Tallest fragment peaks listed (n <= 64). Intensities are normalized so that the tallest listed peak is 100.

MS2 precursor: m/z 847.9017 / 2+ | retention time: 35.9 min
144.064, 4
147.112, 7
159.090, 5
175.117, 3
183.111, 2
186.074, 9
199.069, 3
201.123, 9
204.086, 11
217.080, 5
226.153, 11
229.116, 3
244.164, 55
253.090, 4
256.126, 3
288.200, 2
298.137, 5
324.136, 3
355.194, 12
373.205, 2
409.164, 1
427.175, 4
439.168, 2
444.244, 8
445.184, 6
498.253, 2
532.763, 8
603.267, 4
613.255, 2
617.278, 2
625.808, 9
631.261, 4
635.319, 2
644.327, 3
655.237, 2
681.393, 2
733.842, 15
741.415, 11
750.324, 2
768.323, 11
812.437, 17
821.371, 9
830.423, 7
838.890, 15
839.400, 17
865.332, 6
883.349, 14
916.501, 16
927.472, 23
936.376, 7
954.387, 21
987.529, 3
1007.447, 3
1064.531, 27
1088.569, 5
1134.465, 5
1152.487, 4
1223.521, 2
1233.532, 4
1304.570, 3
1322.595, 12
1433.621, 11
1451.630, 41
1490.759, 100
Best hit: EVSEWHDAPTVAEPK, 0.99
Elemental formula: C75H111N19O26; Mass error: -3.5 ppm; Bonds covered: 11 of 14; Precursor neutral mass: 1693.789 Da; Stretches of unproven order: E1-V2, S3-E4, P9-T10
Fragment assignments: y1 at 147.112, W immonium at 159.090, int. SE-H2O at 199.069, a2 at 201.123, int. SE at 217.080, y2-H2O at 226.153, b2 at 229.116, y2 at 244.164, int. HD at 253.090, b3-H2O at 298.137, y3-H2O at 355.194, y3 at 373.205, b4-H2O at 427.175, int. WHD at 439.168, y4 at 444.244, b4 at 445.184, int. PTVAE at 498.253, y10^2 at 532.763, b5-H2O at 613.255, b11-H2O^2 at 617.278, y11^2 at 625.808, b5 at 631.261, y13^2 at 733.842, y7 at 741.415, b6-H2O at 750.324, b6 at 768.323, y8 at 812.437, p-H2O^2 at 838.890, b7-H2O at 865.332, b7 at 883.349, y9 at 927.472, b8-H2O at 936.376, b8 at 954.387, y10 at 1064.531, b10-H2O at 1134.465, b10 at 1152.487, b11-H2O at 1233.532, b12-H2O at 1304.570, b12 at 1322.595, b13-H2O at 1433.621, b13 at 1451.630

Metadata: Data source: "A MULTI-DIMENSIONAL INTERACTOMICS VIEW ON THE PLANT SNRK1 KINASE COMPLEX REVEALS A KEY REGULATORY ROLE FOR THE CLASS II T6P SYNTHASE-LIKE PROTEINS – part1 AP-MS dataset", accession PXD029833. Sample source (organism): Arabidopsis thaliana. The digest was prepared with trypsin.